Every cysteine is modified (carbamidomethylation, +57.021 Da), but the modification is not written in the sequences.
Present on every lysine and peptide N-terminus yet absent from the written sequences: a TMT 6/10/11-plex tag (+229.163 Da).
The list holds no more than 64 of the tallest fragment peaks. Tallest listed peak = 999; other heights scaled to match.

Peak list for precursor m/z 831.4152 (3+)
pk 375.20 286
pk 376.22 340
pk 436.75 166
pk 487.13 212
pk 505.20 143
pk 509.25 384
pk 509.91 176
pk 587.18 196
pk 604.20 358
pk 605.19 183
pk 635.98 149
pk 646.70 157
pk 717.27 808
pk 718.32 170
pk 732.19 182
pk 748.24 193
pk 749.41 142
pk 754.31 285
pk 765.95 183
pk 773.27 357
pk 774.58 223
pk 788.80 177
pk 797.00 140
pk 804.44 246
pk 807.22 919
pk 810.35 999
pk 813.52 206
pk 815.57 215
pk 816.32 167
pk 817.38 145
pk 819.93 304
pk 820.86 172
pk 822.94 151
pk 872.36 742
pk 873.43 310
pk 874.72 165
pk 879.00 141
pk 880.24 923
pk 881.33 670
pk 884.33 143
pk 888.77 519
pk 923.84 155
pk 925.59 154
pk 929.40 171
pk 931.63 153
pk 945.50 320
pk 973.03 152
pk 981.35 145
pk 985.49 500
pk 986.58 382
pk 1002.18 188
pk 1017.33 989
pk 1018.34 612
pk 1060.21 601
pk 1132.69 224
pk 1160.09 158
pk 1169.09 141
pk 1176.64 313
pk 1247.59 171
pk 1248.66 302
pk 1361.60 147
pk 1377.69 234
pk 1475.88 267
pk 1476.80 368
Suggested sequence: DLEWVIFDEVHYINDAER (prob. 0.99)
Mods: only the fixed ones
Formula: C111[13C]4H167N26[15N]O35
Precursor mass error: +0.6 ppm
Matched intensity: 54%
Backbone bonds with an ion: 12 of 17
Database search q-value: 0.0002
Stretches of unproven order: D1-E3, E9-V10, A16-R18
Fragment ions: 375.20 -> y3 | 604.20 -> y5 | 717.27 -> y6 | 880.24 -> y7 | 1017.33 -> y8 | 509.25 -> y8^2+ | 754.31 -> y12^2+ | 635.98 -> y15^3+ | 773.27 -> b4 | 872.36 -> b5 | 985.49 -> b6 | 1132.69 -> b7 | 1247.59 -> b8 | 1475.88 -> b10 | 807.22 -> b11^2+ | 888.77 -> b12^2+ | 1002.18 -> b14^2+ | 587.18 -> b3 or y5-17 | 605.19 -> y5 M+1 | 718.32 -> y6 M+1 | 873.43 -> b5 M+1 | 881.33 -> y7 M+1 | 986.58 -> b6 M+1 | 1018.34 -> y8 M+1

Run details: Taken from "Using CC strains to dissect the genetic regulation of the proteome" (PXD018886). Organism: Mus musculus. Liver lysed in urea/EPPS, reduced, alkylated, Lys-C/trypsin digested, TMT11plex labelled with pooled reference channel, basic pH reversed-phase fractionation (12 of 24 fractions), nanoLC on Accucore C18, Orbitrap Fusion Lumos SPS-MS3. Sample details: material: liver; strain: Collaborative Cross inbred strains (mixed); mixed: 10 Collaborative Cross mice of both sexes plus pooled reference channel. Digest: trypsin. The instrument in this experiment was Orbitrap Fusion Lumos; ions were fragmented by CID. The fragment scans are low resolution (about ±0.5 m/z).